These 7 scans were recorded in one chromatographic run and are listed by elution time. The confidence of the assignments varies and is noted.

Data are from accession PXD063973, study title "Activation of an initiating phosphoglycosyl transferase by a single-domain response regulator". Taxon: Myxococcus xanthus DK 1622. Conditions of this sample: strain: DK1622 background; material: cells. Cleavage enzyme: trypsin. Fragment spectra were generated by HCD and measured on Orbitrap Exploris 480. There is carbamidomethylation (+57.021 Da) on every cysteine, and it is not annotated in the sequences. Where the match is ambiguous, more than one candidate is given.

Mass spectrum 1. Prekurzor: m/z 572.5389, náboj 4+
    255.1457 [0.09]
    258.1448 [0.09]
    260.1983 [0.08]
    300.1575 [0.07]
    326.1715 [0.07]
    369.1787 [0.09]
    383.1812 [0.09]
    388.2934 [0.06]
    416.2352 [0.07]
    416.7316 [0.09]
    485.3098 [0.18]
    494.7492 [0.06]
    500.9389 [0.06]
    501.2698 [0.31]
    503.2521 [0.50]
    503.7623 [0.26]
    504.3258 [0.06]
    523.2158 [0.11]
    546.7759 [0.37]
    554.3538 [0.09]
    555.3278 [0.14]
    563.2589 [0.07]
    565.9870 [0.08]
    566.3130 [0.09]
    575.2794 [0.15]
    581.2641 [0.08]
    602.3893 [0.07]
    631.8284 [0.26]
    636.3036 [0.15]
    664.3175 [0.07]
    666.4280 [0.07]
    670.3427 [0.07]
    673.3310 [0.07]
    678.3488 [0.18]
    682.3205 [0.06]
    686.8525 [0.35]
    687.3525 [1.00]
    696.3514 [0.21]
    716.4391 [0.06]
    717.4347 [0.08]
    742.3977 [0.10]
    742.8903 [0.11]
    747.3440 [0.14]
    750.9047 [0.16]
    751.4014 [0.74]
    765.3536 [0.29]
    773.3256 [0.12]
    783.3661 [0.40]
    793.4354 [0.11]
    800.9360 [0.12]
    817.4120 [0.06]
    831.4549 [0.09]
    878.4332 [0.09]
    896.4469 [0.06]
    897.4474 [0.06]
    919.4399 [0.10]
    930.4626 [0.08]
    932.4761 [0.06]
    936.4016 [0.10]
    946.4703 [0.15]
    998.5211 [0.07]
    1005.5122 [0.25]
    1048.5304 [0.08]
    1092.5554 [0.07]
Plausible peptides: {"AEGHSVTTIEGLSPDGNHPLQK": 0.90}
PTMs: none | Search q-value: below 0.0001 | Residues whose order the peaks leave open: A1-V6, G11-L12, P14-D15, G16-H18, P19-K22
Annotation:
    255.1457 [0.09] none
    258.1448 [0.09] y2-NH3
    260.1983 [0.08] none
    300.1575 [0.07] int. IEG
    326.1715 [0.07] none
    369.1787 [0.09] none
    383.1812 [0.09] b8-H2O++
    388.2934 [0.06] none
    416.2352 [0.07] none
    416.7316 [0.09] none
    485.3098 [0.18] y4
    494.7492 [0.06] y9-NH3++
    500.9389 [0.06] none
    501.2698 [0.31] none
    503.2521 [0.50] none
    503.7623 [0.26] none
    504.3258 [0.06] none
    523.2158 [0.11] none
    546.7759 [0.37] y10++
    554.3538 [0.09] none
    555.3278 [0.14] none
    563.2589 [0.07] b6-H2O
    565.9870 [0.08] none
    566.3130 [0.09] none
    575.2794 [0.15] none
    581.2641 [0.08] b6
    602.3893 [0.07] none
    631.8284 [0.26] y12++
    636.3036 [0.15] none
    664.3175 [0.07] none
    666.4280 [0.07] none
    670.3427 [0.07] none
    673.3310 [0.07] none
    678.3488 [0.18] none
    682.3205 [0.06] b7
    686.8525 [0.35] none
    687.3525 [1.00] y13-H2O++
    696.3514 [0.21] y13++
    716.4391 [0.06] none
    717.4347 [0.08] none
    742.3977 [0.10] none
    742.8903 [0.11] none
    747.3440 [0.14] none
    750.9047 [0.16] none
    751.4014 [0.74] none
    765.3536 [0.29] b8-H2O
    773.3256 [0.12] none
    783.3661 [0.40] b8
    793.4354 [0.11] y7
    800.9360 [0.12] none
    817.4120 [0.06] none
    831.4549 [0.09] none
    878.4332 [0.09] b9-H2O
    896.4469 [0.06] b9
    897.4474 [0.06] b9 isotope
    919.4399 [0.10] none
    930.4626 [0.08] none
    932.4761 [0.06] none
    936.4016 [0.10] none
    946.4703 [0.15] none
    998.5211 [0.07] none
    1005.5122 [0.25] y9
    1048.5304 [0.08] none
    1092.5554 [0.07] y10

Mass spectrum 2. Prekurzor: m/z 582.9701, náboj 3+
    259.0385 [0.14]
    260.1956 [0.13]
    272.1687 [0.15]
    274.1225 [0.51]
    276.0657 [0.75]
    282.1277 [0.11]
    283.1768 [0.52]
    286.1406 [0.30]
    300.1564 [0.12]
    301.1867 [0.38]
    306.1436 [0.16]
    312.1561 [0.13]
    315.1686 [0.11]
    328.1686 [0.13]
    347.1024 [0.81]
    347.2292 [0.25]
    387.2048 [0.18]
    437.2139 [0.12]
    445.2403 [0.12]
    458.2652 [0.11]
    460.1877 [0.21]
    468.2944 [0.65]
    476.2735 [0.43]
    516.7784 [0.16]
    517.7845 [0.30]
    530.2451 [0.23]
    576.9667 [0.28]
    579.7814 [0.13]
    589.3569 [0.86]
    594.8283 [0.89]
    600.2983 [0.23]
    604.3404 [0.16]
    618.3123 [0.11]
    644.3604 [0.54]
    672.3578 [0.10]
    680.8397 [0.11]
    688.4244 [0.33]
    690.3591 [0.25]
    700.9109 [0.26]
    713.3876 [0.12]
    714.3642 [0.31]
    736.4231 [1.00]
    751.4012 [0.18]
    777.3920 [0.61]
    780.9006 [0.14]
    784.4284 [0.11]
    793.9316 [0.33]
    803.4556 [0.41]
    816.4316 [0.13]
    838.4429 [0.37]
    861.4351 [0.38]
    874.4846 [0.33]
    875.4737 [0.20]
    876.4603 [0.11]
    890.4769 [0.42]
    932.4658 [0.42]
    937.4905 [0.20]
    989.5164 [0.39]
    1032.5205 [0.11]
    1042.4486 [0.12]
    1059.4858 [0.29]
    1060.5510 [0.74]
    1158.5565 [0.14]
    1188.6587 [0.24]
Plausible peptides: {"CDALVKADADVIESIK": 0.50, "CDALVKADADVLESIK": 0.50}
Annotation (best match):
    259.0385 [0.14] none
    260.1956 [0.13] y2
    272.1687 [0.15] none
    274.1225 [0.51] none
    276.0657 [0.75] b2
    282.1277 [0.11] none
    283.1768 [0.52] none
    286.1406 [0.30] int. ADV
    300.1564 [0.12] int. DAL
    301.1867 [0.38] none
    306.1436 [0.16] none
    312.1561 [0.13] none
    315.1686 [0.11] int. KAD
    328.1686 [0.13] none
    347.1024 [0.81] b3
    347.2292 [0.25] y3
    387.2048 [0.18] none
    437.2139 [0.12] b8++
    445.2403 [0.12] none
    458.2652 [0.11] y4-H2O
    460.1877 [0.21] b4
    468.2944 [0.65] none
    476.2735 [0.43] y4
    516.7784 [0.16] none
    517.7845 [0.30] none
    530.2451 [0.23] b10++
    576.9667 [0.28] parent-H2O+++
    579.7814 [0.13] b11++
    589.3569 [0.86] y5
    594.8283 [0.89] y11++
    600.2983 [0.23] none
    604.3404 [0.16] none
    618.3123 [0.11] none
    644.3604 [0.54] y12++
    672.3578 [0.10] none
    680.8397 [0.11] none
    688.4244 [0.33] y6
    690.3591 [0.25] none
    700.9109 [0.26] y13++
    713.3876 [0.12] none
    714.3642 [0.31] none
    736.4231 [1.00] y14++
    751.4012 [0.18] none
    777.3920 [0.61] none
    780.9006 [0.14] none
    784.4284 [0.11] none
    793.9316 [0.33] y15++
    803.4556 [0.41] y7
    816.4316 [0.13] none
    838.4429 [0.37] none
    861.4351 [0.38] none
    874.4846 [0.33] y8
    875.4737 [0.20] none
    876.4603 [0.11] none
    890.4769 [0.42] none
    932.4658 [0.42] none
    937.4905 [0.20] none
    989.5164 [0.39] y9
    1032.5205 [0.11] none
    1042.4486 [0.12] b10-NH3
    1059.4858 [0.29] b10
    1060.5510 [0.74] y10
    1158.5565 [0.14] b11
    1188.6587 [0.24] y11

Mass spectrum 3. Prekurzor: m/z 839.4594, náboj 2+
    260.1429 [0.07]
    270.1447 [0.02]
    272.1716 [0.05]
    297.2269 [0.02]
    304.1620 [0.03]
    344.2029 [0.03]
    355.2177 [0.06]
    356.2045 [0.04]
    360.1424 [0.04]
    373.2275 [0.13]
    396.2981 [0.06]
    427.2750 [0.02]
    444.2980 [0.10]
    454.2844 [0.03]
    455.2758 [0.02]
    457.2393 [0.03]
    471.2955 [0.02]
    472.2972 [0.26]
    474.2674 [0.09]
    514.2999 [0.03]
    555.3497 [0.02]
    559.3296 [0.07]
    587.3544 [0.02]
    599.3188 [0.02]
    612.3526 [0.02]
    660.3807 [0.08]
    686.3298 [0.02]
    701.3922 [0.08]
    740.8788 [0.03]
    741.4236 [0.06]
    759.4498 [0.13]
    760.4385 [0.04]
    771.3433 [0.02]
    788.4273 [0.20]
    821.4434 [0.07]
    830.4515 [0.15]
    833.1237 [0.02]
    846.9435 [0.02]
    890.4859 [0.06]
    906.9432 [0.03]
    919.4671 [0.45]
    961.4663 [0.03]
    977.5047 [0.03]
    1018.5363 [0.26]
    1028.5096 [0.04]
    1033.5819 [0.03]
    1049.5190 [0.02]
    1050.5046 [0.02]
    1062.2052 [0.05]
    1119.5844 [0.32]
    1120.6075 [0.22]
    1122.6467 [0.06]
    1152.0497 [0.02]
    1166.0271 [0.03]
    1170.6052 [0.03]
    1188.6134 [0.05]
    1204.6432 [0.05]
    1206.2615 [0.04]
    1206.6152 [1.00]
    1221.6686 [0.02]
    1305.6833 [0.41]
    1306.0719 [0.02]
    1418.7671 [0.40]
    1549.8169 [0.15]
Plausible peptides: {"KMLVSTVMSNIGLER": 0.90}
PTMs: none | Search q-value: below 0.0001 | Residues whose order the peaks leave open: G12-L13, E14-R15
Annotation:
    260.1429 [0.07] b2
    270.1447 [0.02] none
    272.1716 [0.05] none
    297.2269 [0.02] none
    304.1620 [0.03] y2
    344.2029 [0.03] int. MLV
    355.2177 [0.06] b3-H2O
    356.2045 [0.04] b3-NH3
    360.1424 [0.04] none
    373.2275 [0.13] b3
    396.2981 [0.06] none
    427.2750 [0.02] none
    444.2980 [0.10] a4
    454.2844 [0.03] b4-H2O
    455.2758 [0.02] none
    457.2393 [0.03] y4-NH3
    471.2955 [0.02] none
    472.2972 [0.26] b4
    474.2674 [0.09] y4
    514.2999 [0.03] none
    555.3497 [0.02] none
    559.3296 [0.07] b5
    587.3544 [0.02] y5
    599.3188 [0.02] none
    612.3526 [0.02] none
    660.3807 [0.08] b6
    686.3298 [0.02] none
    701.3922 [0.08] y6
    740.8788 [0.03] none
    741.4236 [0.06] none
    759.4498 [0.13] b7
    760.4385 [0.04] none
    771.3433 [0.02] none
    788.4273 [0.20] y7
    821.4434 [0.07] none
    830.4515 [0.15] parent-H2O++
    833.1237 [0.02] none
    846.9435 [0.02] none
    890.4859 [0.06] b8
    906.9432 [0.03] none
    919.4671 [0.45] y8
    961.4663 [0.03] none
    977.5047 [0.03] none
    1018.5363 [0.26] y9
    1028.5096 [0.04] none
    1033.5819 [0.03] none
    1049.5190 [0.02] none
    1050.5046 [0.02] none
    1062.2052 [0.05] none
    1119.5844 [0.32] y10
    1120.6075 [0.22] none
    1122.6467 [0.06] none
    1152.0497 [0.02] none
    1166.0271 [0.03] none
    1170.6052 [0.03] none
    1188.6134 [0.05] y11-H2O
    1204.6432 [0.05] b11
    1206.2615 [0.04] none
    1206.6152 [1.00] y11
    1221.6686 [0.02] none
    1305.6833 [0.41] y12
    1306.0719 [0.02] none
    1418.7671 [0.40] y13
    1549.8169 [0.15] y14

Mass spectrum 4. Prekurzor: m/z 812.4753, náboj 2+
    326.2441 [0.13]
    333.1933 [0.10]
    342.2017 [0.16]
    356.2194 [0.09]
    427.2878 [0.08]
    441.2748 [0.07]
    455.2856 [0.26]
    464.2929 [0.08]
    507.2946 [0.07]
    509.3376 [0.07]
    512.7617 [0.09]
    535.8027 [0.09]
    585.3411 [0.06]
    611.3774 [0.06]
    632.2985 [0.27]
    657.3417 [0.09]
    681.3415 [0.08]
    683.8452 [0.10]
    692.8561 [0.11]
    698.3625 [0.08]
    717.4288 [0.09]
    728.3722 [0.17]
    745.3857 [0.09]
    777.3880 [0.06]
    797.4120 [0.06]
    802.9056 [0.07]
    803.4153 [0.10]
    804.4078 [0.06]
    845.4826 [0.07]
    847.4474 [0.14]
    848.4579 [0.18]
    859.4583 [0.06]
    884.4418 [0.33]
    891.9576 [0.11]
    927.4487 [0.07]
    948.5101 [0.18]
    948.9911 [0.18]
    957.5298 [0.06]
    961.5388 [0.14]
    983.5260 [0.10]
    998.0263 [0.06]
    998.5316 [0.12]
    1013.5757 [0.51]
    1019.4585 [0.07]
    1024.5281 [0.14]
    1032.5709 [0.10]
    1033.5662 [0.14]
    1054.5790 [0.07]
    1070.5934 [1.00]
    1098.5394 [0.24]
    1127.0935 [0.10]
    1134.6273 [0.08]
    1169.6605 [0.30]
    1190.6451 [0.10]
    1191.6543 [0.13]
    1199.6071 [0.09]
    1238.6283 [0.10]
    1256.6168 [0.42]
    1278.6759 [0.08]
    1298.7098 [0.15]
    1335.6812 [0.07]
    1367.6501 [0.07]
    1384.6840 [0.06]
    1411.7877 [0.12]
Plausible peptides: {"VLLEVGPAQSLTAVAR": 0.90}
PTMs: none | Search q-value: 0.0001 | Residues whose order the peaks leave open: V1-L2, P7-A8, S10-R16
Annotation:
    326.2441 [0.13] b3
    333.1933 [0.10] none
    342.2017 [0.16] int. LEV
    356.2194 [0.09] int. LLE
    427.2878 [0.08] none
    441.2748 [0.07] none
    455.2856 [0.26] b4
    464.2929 [0.08] none
    507.2946 [0.07] y10++
    509.3376 [0.07] none
    512.7617 [0.09] none
    535.8027 [0.09] y11++
    585.3411 [0.06] y12++
    611.3774 [0.06] b6
    632.2985 [0.27] none
    657.3417 [0.09] none
    681.3415 [0.08] none
    683.8452 [0.10] none
    692.8561 [0.11] none
    698.3625 [0.08] none
    717.4288 [0.09] y7
    728.3722 [0.17] none
    745.3857 [0.09] none
    777.3880 [0.06] none
    797.4120 [0.06] none
    802.9056 [0.07] none
    803.4153 [0.10] none
    804.4078 [0.06] none
    845.4826 [0.07] y8
    847.4474 [0.14] none
    848.4579 [0.18] none
    859.4583 [0.06] none
    884.4418 [0.33] none
    891.9576 [0.11] none
    927.4487 [0.07] none
    948.5101 [0.18] none
    948.9911 [0.18] none
    957.5298 [0.06] none
    961.5388 [0.14] none
    983.5260 [0.10] none
    998.0263 [0.06] none
    998.5316 [0.12] none
    1013.5757 [0.51] y10
    1019.4585 [0.07] none
    1024.5281 [0.14] none
    1032.5709 [0.10] none
    1033.5662 [0.14] none
    1054.5790 [0.07] none
    1070.5934 [1.00] y11
    1098.5394 [0.24] none
    1127.0935 [0.10] none
    1134.6273 [0.08] none
    1169.6605 [0.30] y12
    1190.6451 [0.10] none
    1191.6543 [0.13] b12-NH3
    1199.6071 [0.09] none
    1238.6283 [0.10] none
    1256.6168 [0.42] none
    1278.6759 [0.08] none
    1298.7098 [0.15] y13
    1335.6812 [0.07] none
    1367.6501 [0.07] none
    1384.6840 [0.06] none
    1411.7877 [0.12] y14

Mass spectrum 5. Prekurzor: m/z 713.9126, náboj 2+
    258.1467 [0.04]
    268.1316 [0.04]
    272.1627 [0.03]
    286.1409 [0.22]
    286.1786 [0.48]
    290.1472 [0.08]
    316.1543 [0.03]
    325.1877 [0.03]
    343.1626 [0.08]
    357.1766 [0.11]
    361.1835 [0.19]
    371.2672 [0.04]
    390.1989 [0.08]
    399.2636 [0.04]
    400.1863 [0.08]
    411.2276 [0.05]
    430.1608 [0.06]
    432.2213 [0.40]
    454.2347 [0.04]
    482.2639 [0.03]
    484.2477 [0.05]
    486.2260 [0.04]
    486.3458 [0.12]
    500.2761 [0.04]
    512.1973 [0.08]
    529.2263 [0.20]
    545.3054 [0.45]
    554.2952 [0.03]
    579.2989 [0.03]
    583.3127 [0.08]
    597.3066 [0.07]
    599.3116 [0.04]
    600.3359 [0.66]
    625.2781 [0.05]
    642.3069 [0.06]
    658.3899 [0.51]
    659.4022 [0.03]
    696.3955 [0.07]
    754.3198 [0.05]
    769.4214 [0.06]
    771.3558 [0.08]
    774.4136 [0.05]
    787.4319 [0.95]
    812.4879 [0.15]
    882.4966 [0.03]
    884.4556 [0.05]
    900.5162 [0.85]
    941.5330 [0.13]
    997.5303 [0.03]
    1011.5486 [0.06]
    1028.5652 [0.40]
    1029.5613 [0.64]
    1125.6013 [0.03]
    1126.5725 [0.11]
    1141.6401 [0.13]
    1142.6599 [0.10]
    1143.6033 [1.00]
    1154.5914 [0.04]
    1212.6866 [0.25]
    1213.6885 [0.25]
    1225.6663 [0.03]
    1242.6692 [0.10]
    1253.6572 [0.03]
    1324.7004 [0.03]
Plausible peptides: {"TIALSEVLPLNEK": 0.99}
PTMs: none | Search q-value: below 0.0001 | Residues whose order the peaks leave open: T1-I2, V7-L8, P9-L10, N11-K13
Annotation:
    258.1467 [0.04] y2-H2O
    268.1316 [0.04] none
    272.1627 [0.03] int. ALS
    286.1409 [0.22] none
    286.1786 [0.48] b3
    290.1472 [0.08] none
    316.1543 [0.03] none
    325.1877 [0.03] int. PLN
    343.1626 [0.08] none
    357.1766 [0.11] int. LNE
    361.1835 [0.19] none
    371.2672 [0.04] a4
    390.1989 [0.08] y3
    399.2636 [0.04] b4
    400.1863 [0.08] none
    411.2276 [0.05] none
    430.1608 [0.06] none
    432.2213 [0.40] none
    454.2347 [0.04] none
    482.2639 [0.03] none
    484.2477 [0.05] none
    486.2260 [0.04] none
    486.3458 [0.12] none
    500.2761 [0.04] none
    512.1973 [0.08] none
    529.2263 [0.20] none
    545.3054 [0.45] none
    554.2952 [0.03] none
    579.2989 [0.03] none
    583.3127 [0.08] y5-NH3
    597.3066 [0.07] none
    599.3116 [0.04] none
    600.3359 [0.66] y5
    625.2781 [0.05] none
    642.3069 [0.06] none
    658.3899 [0.51] none
    659.4022 [0.03] none
    696.3955 [0.07] b7-H2O
    754.3198 [0.05] none
    769.4214 [0.06] none
    771.3558 [0.08] none
    774.4136 [0.05] none
    787.4319 [0.95] none
    812.4879 [0.15] y7
    882.4966 [0.03] none
    884.4556 [0.05] none
    900.5162 [0.85] none
    941.5330 [0.13] y8
    997.5303 [0.03] none
    1011.5486 [0.06] none
    1028.5652 [0.40] y9
    1029.5613 [0.64] none
    1125.6013 [0.03] none
    1126.5725 [0.11] none
    1141.6401 [0.13] y10
    1142.6599 [0.10] none
    1143.6033 [1.00] none
    1154.5914 [0.04] none
    1212.6866 [0.25] y11
    1213.6885 [0.25] y11 isotope
    1225.6663 [0.03] none
    1242.6692 [0.10] none
    1253.6572 [0.03] none
    1324.7004 [0.03] none
Apparently also in the isolation window: DAVNELEILAADR (2+), giving b3 286.1409, y2 290.1472, y3 361.1835, b4 400.1863, y4 432.2213, b5 529.2263, y5 545.3054, b6 642.3069, y6 658.3899, b7 771.3558, y7 787.4319, y8 900.5162, y9 1029.5613, y10 1143.6033, y11 1242.6692

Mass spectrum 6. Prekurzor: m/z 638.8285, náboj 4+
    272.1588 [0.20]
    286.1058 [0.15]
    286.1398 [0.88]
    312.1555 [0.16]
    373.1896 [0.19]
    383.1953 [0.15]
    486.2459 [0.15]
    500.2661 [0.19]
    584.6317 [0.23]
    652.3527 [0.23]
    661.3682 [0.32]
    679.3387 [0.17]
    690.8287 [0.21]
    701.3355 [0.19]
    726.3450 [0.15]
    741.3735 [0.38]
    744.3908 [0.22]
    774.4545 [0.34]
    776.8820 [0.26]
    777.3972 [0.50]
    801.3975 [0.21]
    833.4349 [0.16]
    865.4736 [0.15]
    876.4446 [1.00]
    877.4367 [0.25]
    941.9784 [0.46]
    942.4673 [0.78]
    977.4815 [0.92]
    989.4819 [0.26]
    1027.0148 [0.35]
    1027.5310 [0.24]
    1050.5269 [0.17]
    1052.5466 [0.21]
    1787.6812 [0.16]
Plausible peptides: {"VADLTVAMAQALEHLSTGPYAHTR": 0.90}
PTMs: none | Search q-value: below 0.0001 | Residues whose order the peaks leave open: V1-D3, L4-T5, A9-Q10, L12-L15, S16-T17, P19-R24
Annotation:
    272.1588 [0.20] int. TVA
    286.1058 [0.15] none
    286.1398 [0.88] b3
    312.1555 [0.16] none
    373.1896 [0.19] int. VAMA
    383.1953 [0.15] none
    486.2459 [0.15] y9-H2O++
    500.2661 [0.19] b5
    584.6317 [0.23] y16+++
    652.3527 [0.23] none
    661.3682 [0.32] none
    679.3387 [0.17] none
    690.8287 [0.21] none
    701.3355 [0.19] none
    726.3450 [0.15] none
    741.3735 [0.38] y13++
    744.3908 [0.22] y6
    774.4545 [0.34] none
    776.8820 [0.26] y14++
    777.3972 [0.50] none
    801.3975 [0.21] y7
    833.4349 [0.16] none
    865.4736 [0.15] none
    876.4446 [1.00] b17++
    877.4367 [0.25] none
    941.9784 [0.46] y17++
    942.4673 [0.78] none
    977.4815 [0.92] y18++
    989.4819 [0.26] y9
    1027.0148 [0.35] y19++
    1027.5310 [0.24] none
    1050.5269 [0.17] none
    1052.5466 [0.21] none
    1787.6812 [0.16] none

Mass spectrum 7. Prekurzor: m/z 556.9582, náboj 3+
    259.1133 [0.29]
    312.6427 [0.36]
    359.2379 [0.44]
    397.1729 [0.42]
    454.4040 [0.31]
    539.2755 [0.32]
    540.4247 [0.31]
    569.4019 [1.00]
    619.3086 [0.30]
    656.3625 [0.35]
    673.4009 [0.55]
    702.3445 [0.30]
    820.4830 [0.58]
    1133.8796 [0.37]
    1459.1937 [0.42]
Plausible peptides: {"TAGEFLTEFSNILAR": 0.90}
PTMs: none | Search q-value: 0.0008 | Residues whose order the peaks leave open: T1-L6, T7-E8, S10-I12, L13-R15
Annotation:
    259.1133 [0.29] none
    312.6427 [0.36] none
    359.2379 [0.44] y3
    397.1729 [0.42] none
    454.4040 [0.31] none
    539.2755 [0.32] none
    540.4247 [0.31] none
    569.4019 [1.00] none
    619.3086 [0.30] b6
    656.3625 [0.35] y6-NH3
    673.4009 [0.55] y6
    702.3445 [0.30] b7-H2O
    820.4830 [0.58] y7
    1133.8796 [0.37] none
    1459.1937 [0.42] none